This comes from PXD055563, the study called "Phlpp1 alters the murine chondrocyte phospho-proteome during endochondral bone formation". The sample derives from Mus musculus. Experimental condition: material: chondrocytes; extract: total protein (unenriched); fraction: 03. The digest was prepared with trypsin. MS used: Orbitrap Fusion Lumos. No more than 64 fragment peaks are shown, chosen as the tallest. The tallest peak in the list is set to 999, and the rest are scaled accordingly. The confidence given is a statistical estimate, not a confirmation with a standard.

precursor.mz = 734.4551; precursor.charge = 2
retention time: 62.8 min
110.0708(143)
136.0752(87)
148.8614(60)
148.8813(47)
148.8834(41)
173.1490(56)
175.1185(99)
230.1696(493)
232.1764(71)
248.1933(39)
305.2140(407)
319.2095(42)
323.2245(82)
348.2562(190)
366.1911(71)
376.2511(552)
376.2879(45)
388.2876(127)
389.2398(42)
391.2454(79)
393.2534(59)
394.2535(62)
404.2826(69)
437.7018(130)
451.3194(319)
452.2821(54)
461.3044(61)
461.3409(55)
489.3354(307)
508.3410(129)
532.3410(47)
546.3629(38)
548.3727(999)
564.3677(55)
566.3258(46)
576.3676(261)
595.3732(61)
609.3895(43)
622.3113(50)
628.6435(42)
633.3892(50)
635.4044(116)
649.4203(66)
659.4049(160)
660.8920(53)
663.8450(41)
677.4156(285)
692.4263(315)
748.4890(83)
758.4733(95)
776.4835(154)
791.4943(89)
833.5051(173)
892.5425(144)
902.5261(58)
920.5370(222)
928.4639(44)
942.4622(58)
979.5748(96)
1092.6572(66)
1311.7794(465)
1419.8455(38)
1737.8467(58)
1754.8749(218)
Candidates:
1) (+304.21)-ALSTVGSPK(+304.21): almost certain, 99%
Elemental formula: C53[13C]14H116N12[15N]4O19; Theoretical neutral mass: 1466.8954 Da; Mass error: +0.2 ppm; Bond coverage: 8 of 8; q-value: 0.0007; Protein match: CD109 antigen (Cd109, Q8R422); Taxon: Mus musculus; Residues whose order the peaks leave open: none
Ions assigned: 305.2140 intact tag, 348.2562 a1, 376.2511 b1, 451.3194 y1, 461.3409 a2, 489.3354 b2, 548.3727 y2, 576.3676 b3, 635.4044 y3, 649.4203 a4, 659.4049 b4-H2O, 677.4156 b4, 692.4263 y4, 748.4890 a5, 758.4733 b5-H2O, 776.4835 b5, 791.4943 y5, 833.5051 b6, 892.5425 y6, 902.5261 b7-H2O, 920.5370 b7, 979.5748 y7, 1092.6572 y8